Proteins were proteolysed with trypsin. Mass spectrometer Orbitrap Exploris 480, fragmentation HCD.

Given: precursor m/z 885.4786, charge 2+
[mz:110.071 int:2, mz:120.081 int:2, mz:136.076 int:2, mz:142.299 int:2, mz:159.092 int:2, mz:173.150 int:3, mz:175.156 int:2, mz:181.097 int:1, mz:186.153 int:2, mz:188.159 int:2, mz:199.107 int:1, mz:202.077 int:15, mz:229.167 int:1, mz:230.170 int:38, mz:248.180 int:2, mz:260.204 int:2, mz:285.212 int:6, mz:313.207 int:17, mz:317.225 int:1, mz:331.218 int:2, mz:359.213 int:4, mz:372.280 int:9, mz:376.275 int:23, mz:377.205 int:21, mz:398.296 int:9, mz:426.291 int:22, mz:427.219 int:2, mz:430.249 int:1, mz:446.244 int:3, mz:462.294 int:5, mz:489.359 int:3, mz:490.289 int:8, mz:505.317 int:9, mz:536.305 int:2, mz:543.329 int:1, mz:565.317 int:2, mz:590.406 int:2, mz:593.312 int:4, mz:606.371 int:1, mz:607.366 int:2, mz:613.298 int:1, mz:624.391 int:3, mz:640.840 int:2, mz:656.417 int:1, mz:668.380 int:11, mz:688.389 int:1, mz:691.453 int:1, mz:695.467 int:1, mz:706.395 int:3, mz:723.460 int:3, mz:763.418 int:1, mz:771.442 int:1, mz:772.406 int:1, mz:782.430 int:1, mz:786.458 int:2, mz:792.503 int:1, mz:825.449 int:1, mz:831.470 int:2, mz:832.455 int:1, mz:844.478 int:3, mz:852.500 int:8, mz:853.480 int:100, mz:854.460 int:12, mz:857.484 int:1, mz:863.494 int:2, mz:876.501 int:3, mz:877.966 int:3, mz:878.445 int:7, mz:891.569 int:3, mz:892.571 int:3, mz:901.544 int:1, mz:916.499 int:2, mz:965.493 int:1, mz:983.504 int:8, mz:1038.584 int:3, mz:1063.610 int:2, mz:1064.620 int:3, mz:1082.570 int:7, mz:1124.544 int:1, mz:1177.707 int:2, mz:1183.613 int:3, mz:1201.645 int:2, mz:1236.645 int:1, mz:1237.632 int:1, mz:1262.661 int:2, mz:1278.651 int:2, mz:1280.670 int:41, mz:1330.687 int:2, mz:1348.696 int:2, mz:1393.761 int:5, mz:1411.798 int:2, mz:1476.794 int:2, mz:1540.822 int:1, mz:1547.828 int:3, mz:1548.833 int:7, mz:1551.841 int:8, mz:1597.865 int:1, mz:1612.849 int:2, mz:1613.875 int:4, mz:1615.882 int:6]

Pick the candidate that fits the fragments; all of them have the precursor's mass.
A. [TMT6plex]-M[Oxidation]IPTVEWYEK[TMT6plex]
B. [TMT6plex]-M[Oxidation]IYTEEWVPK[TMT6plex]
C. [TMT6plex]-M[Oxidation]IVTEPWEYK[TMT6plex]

The answer is A. Matches among the b and y ions: 14 for A, 6 for B and 9 for C.

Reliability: very strong, 99%
Ions assigned: {"prec-CH4SO++": 853.480, "y8": 1280.670, "cleaved tag": 230.170, "y1": 376.275, "b2-CH4SO": 426.291, "b1": 377.205, "y4": 854.460, "y3": 668.380, "y2": 505.317, "y5": 983.504, "b2": 490.289, "b6-CH4SO": 852.500, "y6": 1082.570, "a2": 462.294, "y9": 1393.761, "y7": 1183.613, "b5-CH4SO": 723.460, "b7-CH4SO": 1038.584, "b4-CH4SO": 624.391, "int(PTVE)": 427.219, "y8-H2O": 1262.661, "imm Y": 136.076, "b8-CH4SO": 1201.645, "b9-CH4SO": 1330.687, "b6": 916.499, "y8++": 640.840, "imm W": 159.092, "b4": 688.389, "int(PTVEW)": 613.298, "y5-H2O": 965.493}